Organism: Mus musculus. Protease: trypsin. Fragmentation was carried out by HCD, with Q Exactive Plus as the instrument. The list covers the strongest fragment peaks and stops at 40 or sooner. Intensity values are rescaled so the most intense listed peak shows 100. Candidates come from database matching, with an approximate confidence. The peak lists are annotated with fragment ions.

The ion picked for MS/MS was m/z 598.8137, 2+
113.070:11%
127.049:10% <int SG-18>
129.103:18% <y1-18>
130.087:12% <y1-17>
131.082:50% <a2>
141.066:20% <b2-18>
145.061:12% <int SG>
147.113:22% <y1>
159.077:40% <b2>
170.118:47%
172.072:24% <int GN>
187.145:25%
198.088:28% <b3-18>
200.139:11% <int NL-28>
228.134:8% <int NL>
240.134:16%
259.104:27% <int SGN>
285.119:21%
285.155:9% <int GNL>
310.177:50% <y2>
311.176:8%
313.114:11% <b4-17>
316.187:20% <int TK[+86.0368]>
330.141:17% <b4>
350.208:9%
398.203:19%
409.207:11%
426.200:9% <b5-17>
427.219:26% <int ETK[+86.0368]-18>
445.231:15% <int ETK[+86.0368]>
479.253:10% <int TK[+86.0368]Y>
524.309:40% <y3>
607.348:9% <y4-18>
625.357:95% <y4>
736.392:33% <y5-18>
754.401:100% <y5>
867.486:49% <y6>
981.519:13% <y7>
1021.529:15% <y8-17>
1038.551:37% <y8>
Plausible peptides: {"ASGNLETK[+86.0368]YK": "highly likely"}
Elemental formula: C52H85N13O19
Calculated monoisotopic mass: 1195.6085 Da
Intensity explained: 83%
Residues the ladder does not order: A1-S2